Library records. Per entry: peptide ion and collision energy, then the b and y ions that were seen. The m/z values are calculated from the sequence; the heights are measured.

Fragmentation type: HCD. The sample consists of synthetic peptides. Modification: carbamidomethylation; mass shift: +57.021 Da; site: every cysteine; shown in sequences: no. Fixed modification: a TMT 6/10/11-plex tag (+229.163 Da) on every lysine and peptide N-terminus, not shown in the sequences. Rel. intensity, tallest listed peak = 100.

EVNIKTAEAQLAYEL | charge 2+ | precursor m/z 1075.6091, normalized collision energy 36
359.213 10 b1
458.281 8 b2
572.324 10 b3
607.879 10 b7++
672.400 40 b8++
685.408 7 b4
707.919 49 b9++
771.948 100 b10++
828.490 52 b11++
864.009 41 b12++
945.540 9 b13++
1010.062 7 b14++
1042.666 5 b5
1143.714 3 b6
1214.751 2 b7
1343.793 3 b8
1414.831 5 b9
1542.889 4 b10

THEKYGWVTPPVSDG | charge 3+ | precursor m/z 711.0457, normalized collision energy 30
191.066 7 y2
278.098 8 y3
331.218 1 b1
474.219 5 y5
477.792 2 b4++
559.324 3 b5++
571.272 46 y6
587.835 8 b6++
597.319 2 b3
672.320 3 y7
680.874 24 b7++
730.409 43 b8++
780.932 100 b9++
829.459 5 b10++
877.985 2 b11++
927.519 13 b12++
971.035 2 b13++
1360.741 1 b7
1459.810 2 b8
1560.858 3 b9

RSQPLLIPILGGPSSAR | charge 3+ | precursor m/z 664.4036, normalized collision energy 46
175.119 40 y1
193.639 8 b1++
237.155 12 b2++
246.156 10 y2
301.185 37 b3++
316.162 10 y7++
333.188 6 y3
349.711 100 b4++
386.271 17 b1
406.253 73 b5++
420.220 4 y4
462.795 21 b6++
473.303 27 b2
517.273 8 y5
519.337 2 b7++
574.294 10 y6
601.362 25 b3
631.316 44 y7
698.415 13 b4
744.400 44 y8
811.499 40 b5
857.484 15 y9
924.583 25 b6
954.537 38 y10
1037.667 4 b7

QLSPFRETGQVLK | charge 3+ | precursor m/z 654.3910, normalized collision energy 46
120.081 12 imm F
358.229 100 b1
376.276 92 y1
471.313 59 b2
479.787 6 b6++
489.360 61 y2
544.309 3 b7++
558.345 99 b3
588.428 25 y3
623.343 5 b9++
655.398 4 b4
687.372 16 b10++
702.414 5 y10++
716.487 7 y4
736.907 5 b11++
773.508 16 y5
793.449 3 b12++
802.466 29 b5
874.556 10 y6
1003.599 10 y7
1245.679 5 b9
1373.737 4 b10

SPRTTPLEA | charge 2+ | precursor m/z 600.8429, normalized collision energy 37
219.098 7 y2
317.202 27 b1
332.182 3 y3
336.206 6 b4++
386.729 23 b5++
429.234 23 y4
435.256 7 b6++
491.798 35 b7++
530.282 6 y5
556.319 100 b8++
671.404 2 b4
772.451 5 b5
884.484 20 y8
982.588 6 b7

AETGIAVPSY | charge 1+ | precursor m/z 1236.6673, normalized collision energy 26
366.166 1 y3
430.250 2 b2
531.298 2 b3
588.319 3 b4
701.403 14 b5
772.440 39 b6
871.509 100 b7
1055.593 2 b9

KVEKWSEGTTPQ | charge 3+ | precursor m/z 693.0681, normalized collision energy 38
147.076 30 y1
244.129 100 y2
294.218 2 b1++
343.752 1 b2++
345.177 5 y3
408.273 2 b3++
586.902 6 b4++
587.428 7 b1
679.942 5 b5++
686.497 2 b2
723.458 5 b6++
787.979 12 b7++
815.539 3 b3
816.490 16 b8++
867.014 19 b9++
917.538 11 b10++

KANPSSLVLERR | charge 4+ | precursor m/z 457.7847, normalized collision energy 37
166.114 56 y2++
175.119 51 y1
230.635 2 y3++
287.177 8 y4++
294.218 10 b1++
329.736 12 b2++
331.220 9 y2
336.711 8 y5++
352.877 2 y9+++
386.758 90 b3++
393.253 4 y6++
435.284 5 b4++
436.769 5 y7++
460.263 11 y3
478.800 42 b5++
480.285 5 y8++
522.316 100 b6++
528.812 25 y9++
552.007 17 b11+++
573.347 21 y4
578.858 47 b7++
585.833 5 y10++
587.428 1 b1
621.352 9 y11++
628.392 22 b8++
672.415 12 y5
684.934 4 b9++
749.456 12 b10++
772.508 5 b3
785.499 3 y6
872.531 5 y7
959.563 2 y8
1043.625 3 b6
1056.616 2 y9
1156.709 1 b7

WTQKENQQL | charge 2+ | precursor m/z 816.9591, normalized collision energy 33
260.160 4 y2
416.250 28 b1
501.810 10 b4++
517.297 13 b2
566.332 21 b5++
623.353 33 b6++
645.356 7 b3
687.383 71 b7++
751.412 100 b8++
988.562 7 y6
1002.614 4 b4
1116.621 10 y7
1131.656 4 b5
1217.669 25 y8
1245.699 8 b6
1373.758 3 b7

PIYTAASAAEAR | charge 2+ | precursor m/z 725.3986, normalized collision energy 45
175.119 92 y1
246.156 100 y2
327.223 7 b1
375.199 6 y3
440.307 44 b2
446.236 8 y4
517.273 10 y5
603.370 28 b3
604.305 5 y6
675.342 7 y7
704.418 26 b4
746.379 10 y8
775.455 24 b5
846.492 14 b6
847.427 9 y9
933.524 8 b7
1004.561 2 b8
1010.490 10 y10
1075.599 2 b9
1123.574 3 y11

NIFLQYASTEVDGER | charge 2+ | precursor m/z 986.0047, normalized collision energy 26
175.119 13 y1
344.213 17 b1
361.183 100 y3
457.297 29 b2
476.210 4 y4
575.278 10 y5
604.366 22 b3
704.321 4 y6
717.450 20 b4
845.508 24 b5
892.401 15 y8
963.438 19 y9
1008.572 20 b6
1079.609 14 b7
1126.501 18 y10
1166.641 4 b8
1254.560 20 y11
1367.644 21 y12
1396.731 5 b10
1495.799 5 b11
1514.712 35 y13
1610.826 64 b12
1627.796 14 y14
1796.890 11 b14

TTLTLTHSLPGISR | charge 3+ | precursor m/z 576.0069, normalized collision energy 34
175.119 9 y1
262.151 1 y2
265.158 2 y5++
331.218 3 b1
432.257 9 y4
433.746 30 y8++
484.270 6 y9++
499.298 22 b7++
529.309 100 y5
542.814 40 b8++
545.350 15 b3
591.336 4 y11++
599.356 7 b9++
642.393 28 y6
646.397 34 b4
676.393 2 b11++
729.425 74 y7
759.481 28 b5
860.529 42 b6
866.484 21 y8
967.532 9 y9
997.588 1 b7

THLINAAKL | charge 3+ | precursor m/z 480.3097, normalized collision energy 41
234.642 15 b2++
291.184 13 b3++
331.218 15 b1
347.726 4 b4++
404.748 8 b5++
468.277 100 b2
489.360 20 y2
560.397 17 y3
581.361 28 b3
631.434 12 y4
694.445 2 b4
745.477 17 y5
808.488 2 b5
858.561 2 y6